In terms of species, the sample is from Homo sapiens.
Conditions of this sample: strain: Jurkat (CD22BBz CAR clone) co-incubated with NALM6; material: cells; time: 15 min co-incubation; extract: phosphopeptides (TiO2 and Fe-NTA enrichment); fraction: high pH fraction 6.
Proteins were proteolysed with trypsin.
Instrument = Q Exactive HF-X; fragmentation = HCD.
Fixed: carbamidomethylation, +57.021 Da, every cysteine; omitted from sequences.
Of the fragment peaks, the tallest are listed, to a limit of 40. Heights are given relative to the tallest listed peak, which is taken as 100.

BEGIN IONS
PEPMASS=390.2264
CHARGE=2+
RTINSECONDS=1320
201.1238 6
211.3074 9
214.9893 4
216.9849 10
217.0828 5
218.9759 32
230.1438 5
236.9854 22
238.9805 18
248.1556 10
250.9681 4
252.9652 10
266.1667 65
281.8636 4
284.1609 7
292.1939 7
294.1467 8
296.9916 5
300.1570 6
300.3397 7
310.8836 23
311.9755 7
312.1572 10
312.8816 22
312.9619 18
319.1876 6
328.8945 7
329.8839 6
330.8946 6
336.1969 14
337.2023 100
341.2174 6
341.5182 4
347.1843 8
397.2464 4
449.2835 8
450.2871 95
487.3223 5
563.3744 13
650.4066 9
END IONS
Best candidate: ESLIADK(+4)
Est. probability: 0.85
Other contenders: ESILADK(+4), probability 0.10
The I/L forms fit the peaks equally well.
Modified residues: a SILAC label on K7
Elemental formula: C33H54[2H]4N8O13
Monoisotopic mass: 778.4374 Da
Share of listed intensity explained: 52%
Fragment annotation, assuming the first: 266.1667 y2 +DK(+4) | 337.2023 y3 +A | 450.2871 y4 +I | 563.3744 y5 +L | 650.4066 y6 +S | 217.0828 b2 +ES | 248.1556 y2-H2O | 312.1572 b3-H2O | 201.1238 int. SL | 300.1570 int. IAD